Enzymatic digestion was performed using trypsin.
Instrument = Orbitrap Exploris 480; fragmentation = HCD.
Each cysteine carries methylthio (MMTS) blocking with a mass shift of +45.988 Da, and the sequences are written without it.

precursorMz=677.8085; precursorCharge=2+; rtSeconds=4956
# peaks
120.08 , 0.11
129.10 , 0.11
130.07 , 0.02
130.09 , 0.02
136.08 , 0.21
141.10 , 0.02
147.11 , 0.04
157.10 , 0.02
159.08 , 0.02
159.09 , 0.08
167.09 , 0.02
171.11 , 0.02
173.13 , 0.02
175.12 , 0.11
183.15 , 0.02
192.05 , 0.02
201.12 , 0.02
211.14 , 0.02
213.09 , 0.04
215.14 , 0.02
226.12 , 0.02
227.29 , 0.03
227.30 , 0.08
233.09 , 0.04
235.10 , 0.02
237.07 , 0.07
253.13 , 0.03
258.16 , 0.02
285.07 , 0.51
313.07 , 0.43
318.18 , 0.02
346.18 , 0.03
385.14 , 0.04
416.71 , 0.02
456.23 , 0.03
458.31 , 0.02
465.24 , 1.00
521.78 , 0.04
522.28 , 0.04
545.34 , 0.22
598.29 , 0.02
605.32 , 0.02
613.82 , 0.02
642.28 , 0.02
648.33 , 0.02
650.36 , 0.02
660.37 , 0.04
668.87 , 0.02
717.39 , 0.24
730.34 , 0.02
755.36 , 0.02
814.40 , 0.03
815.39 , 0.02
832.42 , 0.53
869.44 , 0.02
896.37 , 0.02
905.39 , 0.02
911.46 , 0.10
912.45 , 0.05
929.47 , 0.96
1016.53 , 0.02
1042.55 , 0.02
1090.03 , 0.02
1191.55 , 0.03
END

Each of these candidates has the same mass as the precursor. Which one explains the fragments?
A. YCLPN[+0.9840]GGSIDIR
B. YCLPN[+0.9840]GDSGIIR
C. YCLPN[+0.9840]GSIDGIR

B, YCLPN[+0.9840]GDSGIIR. Matched b and y ion counts: 11 for A, 13 for B and 11 for C.

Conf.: confident
Annotated peaks:
465.24	y9++
929.47	y9+
832.42	y8+
285.07	a2+
313.07	b2+
717.39	y7+
545.34	y5+
136.08	Imm-Y
175.12	y1+
911.46	y9-H2O+
912.45	y9-NH3+
385.14	int(PN[+0.9840]GD)
213.09	int(PN[+0.9840])
522.28	y10++ iso1
660.37	y6+
521.78	y10++
814.40	y8-H2O+
1191.55	y11+
456.23	y9-H2O++
815.39	y8-NH3+
1042.55	y10+
171.11	int(GI)
211.14	int(LP)
458.31	y4+
416.71	y8++
183.15	int(LP-CO)